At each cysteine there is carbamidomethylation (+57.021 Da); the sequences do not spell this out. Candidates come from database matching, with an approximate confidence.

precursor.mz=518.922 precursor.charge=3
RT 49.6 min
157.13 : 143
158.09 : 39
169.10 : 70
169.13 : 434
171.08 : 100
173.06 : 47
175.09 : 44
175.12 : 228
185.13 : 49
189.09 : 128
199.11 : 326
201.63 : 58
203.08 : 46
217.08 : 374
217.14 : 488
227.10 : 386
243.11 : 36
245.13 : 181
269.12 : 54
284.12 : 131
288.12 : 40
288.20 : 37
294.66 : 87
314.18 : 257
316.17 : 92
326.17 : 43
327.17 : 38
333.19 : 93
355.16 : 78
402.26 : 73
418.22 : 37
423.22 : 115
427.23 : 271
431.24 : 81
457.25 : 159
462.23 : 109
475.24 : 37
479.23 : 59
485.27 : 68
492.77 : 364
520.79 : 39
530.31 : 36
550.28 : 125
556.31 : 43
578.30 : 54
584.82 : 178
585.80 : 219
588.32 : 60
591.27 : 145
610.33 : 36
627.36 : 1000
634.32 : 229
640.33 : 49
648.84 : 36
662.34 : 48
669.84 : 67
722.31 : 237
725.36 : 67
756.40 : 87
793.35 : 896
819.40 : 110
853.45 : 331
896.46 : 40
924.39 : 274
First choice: TDAPADAPLDADARR - 0.99
PTMs: none; Chemical formula: C63H103N21O25; Intensity explained: 27%; Bond coverage: 9 of 14; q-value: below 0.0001; Organism: Ruegeria pomeroyi; Residues the ladder does not order: T1-D2, P8-D10, A11-D12, A13-R14
Peaks accounted for: 217.08: b2, 492.77: y9^2, 634.32: y12^2, 175.12: y1, 585.80: y11^2, 457.25: y8^2, 284.12: int DAP, 189.09: a2, 550.28: y10^2, 423.22: y12^3, 294.66: y5^2, 355.16: int DAPA, 402.26: y3, 669.84: y13^2, 588.32: y5, 201.63: y3^2, 326.17: int PLD, 288.12: b3, 896.46: y8-17, 158.09: y1-17
Further peaks fit a co-eluting peptide: ALPEPVQQR [z=2] - 185.13: b2, 431.24: y3, 530.31: y4, 627.36: y5, 756.40: y6, 853.45: y7

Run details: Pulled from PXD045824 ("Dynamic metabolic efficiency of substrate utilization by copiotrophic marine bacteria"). Species listed for the study: Alteromonas macleodii and Ruegeria pomeroyi DSS-3. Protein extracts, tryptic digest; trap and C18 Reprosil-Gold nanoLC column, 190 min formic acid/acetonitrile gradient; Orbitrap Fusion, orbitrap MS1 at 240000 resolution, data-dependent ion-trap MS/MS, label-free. Experimental condition: strain: DSS-3; material: cells; medium: acetate. The proteins underwent trypsin digestion. Acquisition was done on Orbitrap Fusion.